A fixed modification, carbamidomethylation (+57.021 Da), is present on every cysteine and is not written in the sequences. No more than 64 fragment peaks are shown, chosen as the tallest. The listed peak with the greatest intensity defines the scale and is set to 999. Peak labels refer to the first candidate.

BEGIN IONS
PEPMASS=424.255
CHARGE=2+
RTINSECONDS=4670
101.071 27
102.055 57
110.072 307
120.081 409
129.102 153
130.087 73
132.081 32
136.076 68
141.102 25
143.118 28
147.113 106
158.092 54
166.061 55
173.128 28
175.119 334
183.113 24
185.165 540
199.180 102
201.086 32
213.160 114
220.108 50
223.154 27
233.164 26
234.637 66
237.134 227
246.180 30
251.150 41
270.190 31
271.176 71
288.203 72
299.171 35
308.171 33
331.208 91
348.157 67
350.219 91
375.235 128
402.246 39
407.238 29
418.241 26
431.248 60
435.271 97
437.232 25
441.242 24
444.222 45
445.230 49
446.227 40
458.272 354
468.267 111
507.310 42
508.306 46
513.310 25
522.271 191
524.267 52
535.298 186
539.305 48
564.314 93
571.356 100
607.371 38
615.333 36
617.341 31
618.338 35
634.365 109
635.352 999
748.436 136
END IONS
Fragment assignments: y(1) +R = 175.119; y(2) +I = 288.203; y(3) +F = 435.271; y(4) +E = 564.314; y(5) +A = 635.352; y(6) +I = 748.436; b(2) +VI = 213.160; y(1)-NH3 = 158.092; y(2)-H2O = 270.190; y(2)-NH3 = 271.176; y(3)-NH3 = 418.241; y(5)-H2O = 617.341; a(2) = 185.165; internal-AE = 201.086; internal-AEF = 348.157; Imm-E = 102.055; Imm-F = 120.081
Peptide: VIAEFIR (confidence 99%)
PTMs: none | Formula: C40H66N10O10 | Calculated monoisotopic mass: 846.4963 Da | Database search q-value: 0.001 | Protein: Copper-transporting ATPase 1 (Atp7a, Q64430) | Residues: 532-538 | Protein's organism: Mus musculus | Residues the ladder does not order: none

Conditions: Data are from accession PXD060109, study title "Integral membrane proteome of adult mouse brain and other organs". The sample analysed here came from Mus musculus. Sample details: genotype: wild type; material: intestine; extract: integral membrane fraction (carbonate-extracted); time: adult. Protease for the digest: trypsin.